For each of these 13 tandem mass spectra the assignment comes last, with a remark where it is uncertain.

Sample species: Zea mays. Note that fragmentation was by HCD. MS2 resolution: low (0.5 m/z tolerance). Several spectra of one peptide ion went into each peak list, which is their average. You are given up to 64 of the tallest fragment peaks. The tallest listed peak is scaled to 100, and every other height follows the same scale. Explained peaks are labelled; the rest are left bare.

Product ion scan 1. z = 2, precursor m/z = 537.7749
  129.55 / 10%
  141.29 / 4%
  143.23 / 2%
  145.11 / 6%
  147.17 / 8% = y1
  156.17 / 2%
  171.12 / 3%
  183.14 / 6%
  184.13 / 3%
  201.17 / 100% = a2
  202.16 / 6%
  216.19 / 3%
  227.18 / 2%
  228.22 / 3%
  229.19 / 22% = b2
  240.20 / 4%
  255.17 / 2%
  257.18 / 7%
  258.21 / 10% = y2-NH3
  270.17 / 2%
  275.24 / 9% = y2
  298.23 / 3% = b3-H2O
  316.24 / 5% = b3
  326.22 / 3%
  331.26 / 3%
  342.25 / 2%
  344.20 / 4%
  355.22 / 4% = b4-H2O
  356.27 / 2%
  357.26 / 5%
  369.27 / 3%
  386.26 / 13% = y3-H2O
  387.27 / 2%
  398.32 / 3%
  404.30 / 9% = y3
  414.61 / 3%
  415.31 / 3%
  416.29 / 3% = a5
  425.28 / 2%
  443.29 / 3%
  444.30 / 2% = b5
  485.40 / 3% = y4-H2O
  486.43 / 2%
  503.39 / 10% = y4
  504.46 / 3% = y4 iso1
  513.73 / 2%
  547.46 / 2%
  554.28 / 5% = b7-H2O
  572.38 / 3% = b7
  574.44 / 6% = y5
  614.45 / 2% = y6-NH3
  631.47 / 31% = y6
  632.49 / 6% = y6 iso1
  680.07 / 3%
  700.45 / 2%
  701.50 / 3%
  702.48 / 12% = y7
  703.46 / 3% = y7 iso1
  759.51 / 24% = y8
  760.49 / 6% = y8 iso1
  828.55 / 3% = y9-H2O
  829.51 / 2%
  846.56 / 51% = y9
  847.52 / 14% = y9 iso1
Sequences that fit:
#1 DLSGAGAVEQK	0.99

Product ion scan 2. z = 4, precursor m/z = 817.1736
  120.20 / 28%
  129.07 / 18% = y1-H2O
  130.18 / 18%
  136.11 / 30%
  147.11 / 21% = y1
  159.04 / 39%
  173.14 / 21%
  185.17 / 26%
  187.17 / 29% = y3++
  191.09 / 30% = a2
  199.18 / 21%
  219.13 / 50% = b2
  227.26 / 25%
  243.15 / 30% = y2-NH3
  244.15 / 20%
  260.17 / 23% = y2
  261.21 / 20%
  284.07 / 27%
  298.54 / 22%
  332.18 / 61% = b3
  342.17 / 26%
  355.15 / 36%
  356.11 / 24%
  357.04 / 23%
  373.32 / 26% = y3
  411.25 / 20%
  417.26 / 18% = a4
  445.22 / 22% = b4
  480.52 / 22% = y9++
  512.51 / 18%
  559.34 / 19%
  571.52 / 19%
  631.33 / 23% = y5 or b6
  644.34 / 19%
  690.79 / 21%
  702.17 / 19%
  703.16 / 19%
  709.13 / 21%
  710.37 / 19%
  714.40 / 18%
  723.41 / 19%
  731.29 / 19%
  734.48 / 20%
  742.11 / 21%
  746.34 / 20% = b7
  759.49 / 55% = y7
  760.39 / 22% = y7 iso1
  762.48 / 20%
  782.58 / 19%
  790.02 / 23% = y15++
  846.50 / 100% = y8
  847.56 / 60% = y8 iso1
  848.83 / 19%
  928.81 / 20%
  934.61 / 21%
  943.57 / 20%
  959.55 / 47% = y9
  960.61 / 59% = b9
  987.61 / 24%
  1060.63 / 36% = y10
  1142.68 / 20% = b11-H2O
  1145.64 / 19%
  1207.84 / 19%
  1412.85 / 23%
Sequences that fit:
#1 FALLADDLTVTVAN[Deamidated]IEEGGQFTISGAEEILK	0.85
#2 FALLADDLTVTVANIEEGGQ[Deamidated]FTISGAEEILK	0.10
The peaks do not settle the modification site.

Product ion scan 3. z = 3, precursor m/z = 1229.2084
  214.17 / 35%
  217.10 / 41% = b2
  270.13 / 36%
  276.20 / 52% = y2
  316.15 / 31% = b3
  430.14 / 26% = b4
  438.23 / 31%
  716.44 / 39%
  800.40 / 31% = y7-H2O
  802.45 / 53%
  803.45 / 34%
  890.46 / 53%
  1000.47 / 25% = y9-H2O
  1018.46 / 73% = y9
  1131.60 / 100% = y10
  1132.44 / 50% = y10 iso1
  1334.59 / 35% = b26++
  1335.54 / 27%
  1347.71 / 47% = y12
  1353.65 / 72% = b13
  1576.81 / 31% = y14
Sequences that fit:
#1 DTVNPEQ[Deamidated]DHASASPATVSATEDNSELEAENALDEK	0.70
#2 DTVN[Deamidated]PEQDHASASPATVSATEDNSELEAENALDEK	0.15
#3 another sequence or form	0.15
The peaks do not settle the modification site.

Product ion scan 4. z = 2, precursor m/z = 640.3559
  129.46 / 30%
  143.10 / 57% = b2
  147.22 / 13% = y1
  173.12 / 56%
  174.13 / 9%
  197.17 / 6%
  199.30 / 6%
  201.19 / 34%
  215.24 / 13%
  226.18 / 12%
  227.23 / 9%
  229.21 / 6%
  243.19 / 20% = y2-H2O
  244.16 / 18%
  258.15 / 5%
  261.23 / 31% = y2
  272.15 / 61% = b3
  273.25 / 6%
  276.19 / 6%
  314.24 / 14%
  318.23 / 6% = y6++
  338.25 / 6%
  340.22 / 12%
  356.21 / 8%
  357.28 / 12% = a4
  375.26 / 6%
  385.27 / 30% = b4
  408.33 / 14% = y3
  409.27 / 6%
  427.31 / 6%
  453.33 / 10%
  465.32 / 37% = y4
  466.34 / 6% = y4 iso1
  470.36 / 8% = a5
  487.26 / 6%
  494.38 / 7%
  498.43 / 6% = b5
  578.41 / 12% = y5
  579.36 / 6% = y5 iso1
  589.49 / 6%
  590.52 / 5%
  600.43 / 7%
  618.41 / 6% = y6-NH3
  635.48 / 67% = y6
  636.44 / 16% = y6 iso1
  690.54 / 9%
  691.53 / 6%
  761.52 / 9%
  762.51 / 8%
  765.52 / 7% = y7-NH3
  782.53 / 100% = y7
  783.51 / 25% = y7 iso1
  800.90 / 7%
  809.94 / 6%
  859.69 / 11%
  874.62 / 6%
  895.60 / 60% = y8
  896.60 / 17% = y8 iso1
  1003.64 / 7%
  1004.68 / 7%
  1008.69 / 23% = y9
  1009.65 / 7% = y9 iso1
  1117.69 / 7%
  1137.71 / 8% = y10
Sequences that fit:
#1 AAELLFGLGFNK	0.99

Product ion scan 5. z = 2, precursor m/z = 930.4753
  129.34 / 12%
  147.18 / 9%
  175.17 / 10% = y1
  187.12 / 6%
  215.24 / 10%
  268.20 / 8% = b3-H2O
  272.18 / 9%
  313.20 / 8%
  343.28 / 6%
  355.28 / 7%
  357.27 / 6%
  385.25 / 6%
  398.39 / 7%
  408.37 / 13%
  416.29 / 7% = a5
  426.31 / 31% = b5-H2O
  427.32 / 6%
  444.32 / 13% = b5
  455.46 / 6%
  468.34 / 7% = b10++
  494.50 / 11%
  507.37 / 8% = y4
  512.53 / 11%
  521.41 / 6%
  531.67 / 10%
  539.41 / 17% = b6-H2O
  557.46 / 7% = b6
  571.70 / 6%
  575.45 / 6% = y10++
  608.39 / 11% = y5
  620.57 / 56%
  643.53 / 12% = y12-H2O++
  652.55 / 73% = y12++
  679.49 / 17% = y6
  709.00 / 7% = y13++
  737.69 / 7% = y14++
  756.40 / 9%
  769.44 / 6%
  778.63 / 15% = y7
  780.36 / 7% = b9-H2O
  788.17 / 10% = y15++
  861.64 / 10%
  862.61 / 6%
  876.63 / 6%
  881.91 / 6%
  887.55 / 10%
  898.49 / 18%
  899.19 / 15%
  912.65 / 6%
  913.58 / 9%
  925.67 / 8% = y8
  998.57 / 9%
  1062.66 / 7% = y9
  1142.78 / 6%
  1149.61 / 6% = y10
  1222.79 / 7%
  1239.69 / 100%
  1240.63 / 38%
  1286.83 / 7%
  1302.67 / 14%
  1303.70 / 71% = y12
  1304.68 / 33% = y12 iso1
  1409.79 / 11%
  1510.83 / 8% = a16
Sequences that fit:
#1 ATITGLPGSHM[Oxidation]VATGQFR	0.99

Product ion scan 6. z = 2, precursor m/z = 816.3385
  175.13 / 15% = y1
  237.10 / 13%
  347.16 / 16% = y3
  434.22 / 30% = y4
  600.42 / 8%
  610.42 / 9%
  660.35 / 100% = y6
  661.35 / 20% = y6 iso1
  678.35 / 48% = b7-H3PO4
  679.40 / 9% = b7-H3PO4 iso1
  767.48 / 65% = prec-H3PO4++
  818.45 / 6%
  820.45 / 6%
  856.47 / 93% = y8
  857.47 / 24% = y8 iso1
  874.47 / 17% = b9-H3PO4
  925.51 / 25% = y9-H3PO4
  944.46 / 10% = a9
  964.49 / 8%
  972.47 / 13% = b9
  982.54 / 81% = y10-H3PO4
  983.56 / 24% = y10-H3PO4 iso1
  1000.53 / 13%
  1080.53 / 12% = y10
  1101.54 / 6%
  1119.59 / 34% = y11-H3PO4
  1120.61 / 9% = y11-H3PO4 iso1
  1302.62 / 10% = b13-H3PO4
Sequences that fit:
#1 DAEVHGS[Phospho]PVPESN[Deamidated]GR	0.99

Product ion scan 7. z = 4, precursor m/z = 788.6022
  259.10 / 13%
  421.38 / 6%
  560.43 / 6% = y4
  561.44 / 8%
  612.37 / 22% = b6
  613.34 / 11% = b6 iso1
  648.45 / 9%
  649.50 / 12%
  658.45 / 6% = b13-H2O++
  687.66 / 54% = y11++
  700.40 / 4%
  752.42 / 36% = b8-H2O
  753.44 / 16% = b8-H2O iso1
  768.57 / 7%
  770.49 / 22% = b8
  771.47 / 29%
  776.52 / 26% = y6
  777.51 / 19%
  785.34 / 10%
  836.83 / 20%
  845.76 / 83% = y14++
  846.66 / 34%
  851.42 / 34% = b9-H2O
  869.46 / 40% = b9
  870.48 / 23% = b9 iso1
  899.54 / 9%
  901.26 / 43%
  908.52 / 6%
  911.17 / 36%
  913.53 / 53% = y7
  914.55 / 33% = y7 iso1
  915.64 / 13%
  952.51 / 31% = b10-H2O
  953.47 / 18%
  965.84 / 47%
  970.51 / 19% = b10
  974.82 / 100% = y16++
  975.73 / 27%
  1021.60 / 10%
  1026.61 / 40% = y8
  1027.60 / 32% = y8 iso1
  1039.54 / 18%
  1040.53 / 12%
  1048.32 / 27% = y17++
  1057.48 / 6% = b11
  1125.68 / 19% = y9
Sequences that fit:
#1 DGSSHQGTVTSM[Oxidation]EENSDTFVLHSEQERK	0.90

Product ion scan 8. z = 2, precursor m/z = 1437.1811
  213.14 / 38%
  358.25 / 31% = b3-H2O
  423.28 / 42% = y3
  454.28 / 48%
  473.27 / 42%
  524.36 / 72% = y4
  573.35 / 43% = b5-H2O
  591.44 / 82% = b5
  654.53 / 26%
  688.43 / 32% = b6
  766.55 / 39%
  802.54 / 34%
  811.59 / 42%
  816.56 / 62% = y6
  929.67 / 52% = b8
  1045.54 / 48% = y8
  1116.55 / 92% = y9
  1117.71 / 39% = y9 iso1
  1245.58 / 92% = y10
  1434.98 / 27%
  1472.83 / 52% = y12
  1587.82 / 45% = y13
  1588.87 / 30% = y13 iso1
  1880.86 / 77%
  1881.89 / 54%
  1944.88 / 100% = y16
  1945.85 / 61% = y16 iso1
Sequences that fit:
#1 DFLQSPLQPLM[Oxidation]DNLEAQTYETFEK	0.90

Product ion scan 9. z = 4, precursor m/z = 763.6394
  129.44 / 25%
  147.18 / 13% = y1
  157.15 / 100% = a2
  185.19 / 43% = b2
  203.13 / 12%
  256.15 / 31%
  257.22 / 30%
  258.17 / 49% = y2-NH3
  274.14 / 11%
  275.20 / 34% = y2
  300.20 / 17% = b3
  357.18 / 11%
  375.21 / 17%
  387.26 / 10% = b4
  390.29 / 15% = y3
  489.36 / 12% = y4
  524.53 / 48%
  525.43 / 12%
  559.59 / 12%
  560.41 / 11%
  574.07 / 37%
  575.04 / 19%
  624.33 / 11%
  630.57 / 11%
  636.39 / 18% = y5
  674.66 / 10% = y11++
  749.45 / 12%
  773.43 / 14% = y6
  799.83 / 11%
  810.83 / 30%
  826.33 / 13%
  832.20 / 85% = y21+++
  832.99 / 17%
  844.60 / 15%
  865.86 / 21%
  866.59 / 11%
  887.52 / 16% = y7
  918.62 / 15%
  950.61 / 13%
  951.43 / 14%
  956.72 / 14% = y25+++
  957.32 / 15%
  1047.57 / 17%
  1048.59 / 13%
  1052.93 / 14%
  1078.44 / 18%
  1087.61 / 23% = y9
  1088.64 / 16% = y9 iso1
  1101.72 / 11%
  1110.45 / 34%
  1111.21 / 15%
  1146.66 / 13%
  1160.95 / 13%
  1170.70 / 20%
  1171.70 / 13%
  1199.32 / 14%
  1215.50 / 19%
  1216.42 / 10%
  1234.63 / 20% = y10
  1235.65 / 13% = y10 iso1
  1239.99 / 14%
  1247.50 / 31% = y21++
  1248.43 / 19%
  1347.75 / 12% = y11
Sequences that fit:
#1 ALDSATPPWRPDLANVLM[Oxidation]SLNHFVDQK	0.99

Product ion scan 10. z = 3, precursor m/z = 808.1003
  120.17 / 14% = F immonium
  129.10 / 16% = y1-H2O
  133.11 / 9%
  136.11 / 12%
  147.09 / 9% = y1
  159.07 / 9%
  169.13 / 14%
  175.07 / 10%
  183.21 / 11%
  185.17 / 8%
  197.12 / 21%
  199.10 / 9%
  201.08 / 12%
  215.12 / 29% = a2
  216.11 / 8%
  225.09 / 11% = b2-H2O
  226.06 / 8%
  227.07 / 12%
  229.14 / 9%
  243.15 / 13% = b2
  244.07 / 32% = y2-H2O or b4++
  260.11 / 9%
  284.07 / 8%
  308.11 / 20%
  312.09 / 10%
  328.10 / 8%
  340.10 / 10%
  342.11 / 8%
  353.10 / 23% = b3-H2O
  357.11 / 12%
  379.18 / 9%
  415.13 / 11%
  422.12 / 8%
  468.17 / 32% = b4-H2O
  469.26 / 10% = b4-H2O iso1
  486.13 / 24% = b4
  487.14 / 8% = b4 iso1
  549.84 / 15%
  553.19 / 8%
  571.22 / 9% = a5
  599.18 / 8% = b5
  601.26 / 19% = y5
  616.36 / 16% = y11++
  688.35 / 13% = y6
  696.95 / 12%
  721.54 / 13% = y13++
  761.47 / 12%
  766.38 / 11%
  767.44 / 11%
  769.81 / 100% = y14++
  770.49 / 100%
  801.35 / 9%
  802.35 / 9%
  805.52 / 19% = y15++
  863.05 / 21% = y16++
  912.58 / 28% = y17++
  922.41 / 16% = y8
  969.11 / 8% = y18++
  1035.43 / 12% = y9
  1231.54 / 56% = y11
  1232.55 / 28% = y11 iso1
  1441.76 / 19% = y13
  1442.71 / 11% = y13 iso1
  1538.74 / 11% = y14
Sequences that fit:
#1 EIQDIVDAPPLPVLSFSPNKDK	0.99

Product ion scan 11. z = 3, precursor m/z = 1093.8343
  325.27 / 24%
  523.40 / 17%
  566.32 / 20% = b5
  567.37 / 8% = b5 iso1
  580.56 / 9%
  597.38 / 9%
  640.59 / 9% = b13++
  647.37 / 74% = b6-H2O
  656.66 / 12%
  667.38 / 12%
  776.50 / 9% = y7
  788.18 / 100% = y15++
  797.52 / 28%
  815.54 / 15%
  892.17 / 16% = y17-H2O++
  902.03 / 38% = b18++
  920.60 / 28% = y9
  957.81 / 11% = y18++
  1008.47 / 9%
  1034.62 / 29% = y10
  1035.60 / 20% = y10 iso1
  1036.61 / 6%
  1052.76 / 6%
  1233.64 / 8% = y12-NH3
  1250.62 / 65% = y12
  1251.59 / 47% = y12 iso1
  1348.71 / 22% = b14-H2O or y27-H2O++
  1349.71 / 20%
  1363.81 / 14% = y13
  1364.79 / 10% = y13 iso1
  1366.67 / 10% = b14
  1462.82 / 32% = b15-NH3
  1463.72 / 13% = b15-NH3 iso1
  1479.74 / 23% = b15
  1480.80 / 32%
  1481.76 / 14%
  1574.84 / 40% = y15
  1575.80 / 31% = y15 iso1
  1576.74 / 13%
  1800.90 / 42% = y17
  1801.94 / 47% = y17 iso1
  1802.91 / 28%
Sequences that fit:
#1 DEPHSVPGSTNGTSIPEPNISENGSSVEAQDK	0.90

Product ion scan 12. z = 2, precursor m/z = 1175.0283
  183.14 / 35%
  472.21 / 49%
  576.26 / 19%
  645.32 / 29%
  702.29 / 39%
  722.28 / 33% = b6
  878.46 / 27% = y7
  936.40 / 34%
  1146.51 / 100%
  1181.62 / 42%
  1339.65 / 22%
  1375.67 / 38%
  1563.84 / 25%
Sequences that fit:
#1 ESDWGFTSFM[Oxidation]PLGELYNPSR	0.60
#2 another sequence or form	0.40

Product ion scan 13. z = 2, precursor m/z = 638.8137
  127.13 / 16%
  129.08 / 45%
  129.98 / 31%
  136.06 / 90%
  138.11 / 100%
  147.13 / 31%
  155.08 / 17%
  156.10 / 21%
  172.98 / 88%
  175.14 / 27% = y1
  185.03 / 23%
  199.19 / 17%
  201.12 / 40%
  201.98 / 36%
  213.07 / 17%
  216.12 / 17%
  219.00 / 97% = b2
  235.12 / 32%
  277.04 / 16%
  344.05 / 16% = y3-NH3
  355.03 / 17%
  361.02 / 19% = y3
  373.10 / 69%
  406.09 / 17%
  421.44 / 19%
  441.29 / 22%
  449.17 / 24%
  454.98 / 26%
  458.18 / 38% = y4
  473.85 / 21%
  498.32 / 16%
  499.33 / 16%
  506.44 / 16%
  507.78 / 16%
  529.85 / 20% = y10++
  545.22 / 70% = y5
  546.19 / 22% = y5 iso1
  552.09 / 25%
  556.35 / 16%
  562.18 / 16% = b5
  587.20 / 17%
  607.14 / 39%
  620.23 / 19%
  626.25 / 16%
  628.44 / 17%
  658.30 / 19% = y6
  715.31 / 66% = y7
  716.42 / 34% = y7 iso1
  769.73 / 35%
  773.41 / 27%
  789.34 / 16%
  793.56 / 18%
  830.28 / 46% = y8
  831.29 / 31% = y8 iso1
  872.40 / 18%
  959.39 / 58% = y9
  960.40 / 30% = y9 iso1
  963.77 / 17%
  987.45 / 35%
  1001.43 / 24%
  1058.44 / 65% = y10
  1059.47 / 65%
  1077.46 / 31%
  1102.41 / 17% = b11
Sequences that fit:
#1 AM[Oxidation]VEDGISPSVR	0.99